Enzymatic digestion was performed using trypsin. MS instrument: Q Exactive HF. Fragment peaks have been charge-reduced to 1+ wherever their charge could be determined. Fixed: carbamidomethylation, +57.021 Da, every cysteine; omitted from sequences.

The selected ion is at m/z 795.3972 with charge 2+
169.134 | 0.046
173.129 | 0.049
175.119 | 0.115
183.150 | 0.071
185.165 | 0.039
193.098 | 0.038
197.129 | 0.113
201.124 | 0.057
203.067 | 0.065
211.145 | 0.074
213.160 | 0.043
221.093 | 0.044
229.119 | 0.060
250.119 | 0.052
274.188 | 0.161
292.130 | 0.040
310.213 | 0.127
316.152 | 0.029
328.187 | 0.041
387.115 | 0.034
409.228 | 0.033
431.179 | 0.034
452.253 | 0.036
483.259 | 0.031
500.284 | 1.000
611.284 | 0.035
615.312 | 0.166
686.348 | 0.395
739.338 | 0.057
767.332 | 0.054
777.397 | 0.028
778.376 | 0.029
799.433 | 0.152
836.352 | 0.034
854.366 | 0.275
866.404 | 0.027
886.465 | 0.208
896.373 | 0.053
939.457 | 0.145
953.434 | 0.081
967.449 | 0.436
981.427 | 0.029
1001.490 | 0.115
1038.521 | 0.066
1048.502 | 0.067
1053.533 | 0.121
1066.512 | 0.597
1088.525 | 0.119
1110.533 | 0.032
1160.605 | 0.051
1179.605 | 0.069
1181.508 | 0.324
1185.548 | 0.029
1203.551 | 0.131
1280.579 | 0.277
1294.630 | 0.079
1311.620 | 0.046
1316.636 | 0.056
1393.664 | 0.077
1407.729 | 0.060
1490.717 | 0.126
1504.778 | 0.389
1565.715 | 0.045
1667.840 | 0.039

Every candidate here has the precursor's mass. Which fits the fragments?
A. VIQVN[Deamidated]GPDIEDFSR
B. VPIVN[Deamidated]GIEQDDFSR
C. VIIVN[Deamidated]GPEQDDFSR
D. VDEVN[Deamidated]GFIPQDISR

B fits best. Series b and y, matched ions: 3 for A, 9 for B, 5 for C and 2 for D.

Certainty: 98%
Marked peaks: a2 = 169.13; y1 = 175.12; b2 = 197.13; b3 = 310.21; y6 = 767.33; y7 = 896.37; y10 = 1181.51; y11 = 1280.58; b12-NH3 = 1311.62; y12 = 1393.66; y13 = 1490.72